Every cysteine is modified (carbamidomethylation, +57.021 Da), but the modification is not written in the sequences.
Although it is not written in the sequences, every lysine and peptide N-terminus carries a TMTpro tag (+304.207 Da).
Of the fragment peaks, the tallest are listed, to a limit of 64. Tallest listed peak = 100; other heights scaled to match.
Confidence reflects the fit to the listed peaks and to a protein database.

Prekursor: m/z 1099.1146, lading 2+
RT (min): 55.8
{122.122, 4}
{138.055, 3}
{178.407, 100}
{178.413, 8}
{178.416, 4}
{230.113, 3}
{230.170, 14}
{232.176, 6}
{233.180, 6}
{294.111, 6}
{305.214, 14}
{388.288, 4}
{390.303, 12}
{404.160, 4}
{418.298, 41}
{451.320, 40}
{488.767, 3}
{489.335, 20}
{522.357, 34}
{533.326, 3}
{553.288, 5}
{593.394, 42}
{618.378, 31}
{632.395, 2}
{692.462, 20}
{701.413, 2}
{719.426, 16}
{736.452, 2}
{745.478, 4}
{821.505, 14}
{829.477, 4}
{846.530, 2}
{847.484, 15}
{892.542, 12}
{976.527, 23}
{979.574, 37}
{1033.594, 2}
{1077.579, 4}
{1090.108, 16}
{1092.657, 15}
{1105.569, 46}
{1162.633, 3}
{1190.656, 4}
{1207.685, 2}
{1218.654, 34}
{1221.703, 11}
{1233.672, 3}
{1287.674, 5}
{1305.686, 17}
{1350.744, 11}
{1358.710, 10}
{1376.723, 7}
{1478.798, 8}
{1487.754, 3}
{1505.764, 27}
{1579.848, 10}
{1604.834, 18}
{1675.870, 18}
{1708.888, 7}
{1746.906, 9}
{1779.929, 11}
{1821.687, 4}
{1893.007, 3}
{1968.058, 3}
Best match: LAETQEEISAEVAAK [firm]
Error: +0.5 ppm | Share of listed intensity explained: 77% | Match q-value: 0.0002 | Source protein: Putative RNA-binding protein Luc7-like 2 (LUC7L2, Q9Y383) | Protein positions: 108-122 | Neutral mass: 2196.215 Da | Order taken from the database: none
Peak assignments:
m/z 451.320: y1
m/z 522.357: y2
m/z 593.394: y3
m/z 692.462: y4
m/z 821.505: y5
m/z 892.542: y6
m/z 979.574: y7
m/z 1092.657: y8
m/z 1221.703: y9
m/z 1350.744: y10
m/z 1478.798: y11
m/z 1579.848: y12
m/z 1708.888: y13
m/z 1779.929: y14
m/z 418.298: b1
m/z 489.335: b2
m/z 618.378: b3
m/z 719.426: b4
m/z 847.484: b5
m/z 976.527: b6
m/z 1105.569: b7
m/z 1218.654: b8
m/z 1305.686: b9
m/z 1376.723: b10
m/z 1505.764: b11
m/z 1604.834: b12
m/z 1675.870: b13
m/z 1746.906: b14
m/z 701.413: b4-H2O
m/z 829.477: b5-H2O
m/z 1287.674: b9-H2O
m/z 1358.710: b10-H2O
m/z 1487.754: b11-H2O
m/z 390.303: a1
m/z 1077.579: a7
m/z 1190.656: a8
m/z 1090.108: precursor-H2O²⁺
m/z 230.113: int TQ
m/z 305.214: whole tag

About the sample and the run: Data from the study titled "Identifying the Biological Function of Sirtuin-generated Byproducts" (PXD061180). Sample source (organism): Homo sapiens. HCT116 NP-40 lysates treated 30 min with 1 mM metabolite or water, heated 48-58 °C, soluble fraction pooled, SP3 trypsin/LysC digestion, TMTpro labelling, basic RP fractionation (12 fractions), nanoLC-MS/MS on Orbitrap Fusion Lumos, HCD MS2. Sample details: strain: HCT116; material: cell lysate; extract: soluble fraction after 48-58 °C heat gradient; multiplexed treatments: water control, O-acetyl-ADP-ribose, ADP-ribose, nicotinamide, NAD, AMP (1 mM each). Proteins were proteolysed with trypsin. These are HCD spectra acquired on Orbitrap Fusion Lumos.